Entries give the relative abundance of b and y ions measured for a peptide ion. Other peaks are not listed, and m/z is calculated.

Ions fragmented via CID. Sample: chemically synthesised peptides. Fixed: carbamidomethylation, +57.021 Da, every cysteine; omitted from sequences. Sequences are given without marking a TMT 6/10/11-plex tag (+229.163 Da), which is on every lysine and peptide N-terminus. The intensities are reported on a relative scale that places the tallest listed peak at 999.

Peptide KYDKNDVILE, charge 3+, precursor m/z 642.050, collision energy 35
261.145;158 (y2)
294.218;53 (b1(2+))
375.749;53 (b2(2+))
587.428;210 (b1)
611.892;53 (b4(2+))
726.427;578 (b6(2+))
775.961;736 (b7(2+))
832.503;999 (b8(2+))
865.518;105 (b3)
889.045;210 (b9(2+))
1059.625;210 (y7)

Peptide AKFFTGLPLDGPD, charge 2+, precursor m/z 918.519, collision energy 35
555.839;50 (b6(2+))
612.381;160 (b7(2+))
613.283;140 (y6)
658.465;10 (b2)
660.908;30 (b8(2+))
717.450;70 (b9(2+))
726.367;20 (y7)
768.419;400 (y12(2+))
774.963;999 (b10(2+))
803.474;130 (b11(2+))
805.534;20 (b3)
852.000;20 (b12(2+))
952.602;20 (b4)
1053.650;20 (b5)
1110.671;20 (b6)
1223.755;190 (b7)

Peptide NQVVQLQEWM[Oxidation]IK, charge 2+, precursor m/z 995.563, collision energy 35
344.213;261 (b1)
376.276;956 (y1)
472.272;717 (b2)
489.360;456 (y2)
540.292;22 (y6(2+))
571.340;999 (b3)
636.395;348 (y3)
660.863;22 (y8(2+))
670.409;956 (b4)
710.397;22 (y9(2+))
759.931;456 (y10(2+))
798.467;782 (b5)
822.474;521 (y4)
823.961;369 (y11(2+))
911.551;912 (b6)
951.517;608 (y5)
1039.610;478 (b7)
1079.576;413 (y6)
1168.652;565 (b8)
1192.660;130 (y7)
1320.718;282 (y8)
1354.732;261 (b9)
1419.787;261 (y9)
1501.767;87 (b10)
1518.855;87 (y10)
1614.851;152 (b11)
1646.914;43 (y11)

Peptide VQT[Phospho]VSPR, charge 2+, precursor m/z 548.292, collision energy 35
175.119;120 (y1)
272.172;689 (y2)
320.147;10 (y5(2+))
329.239;90 (b1)
359.204;559 (y3)
384.176;40 (y6(2+))
457.297;100 (b2)
458.272;999 (y4)
638.311;80 (b3)
639.286;559 (y5)
737.380;90 (b4)
767.345;20 (y6)
824.412;230 (b5)
921.464;70 (b6)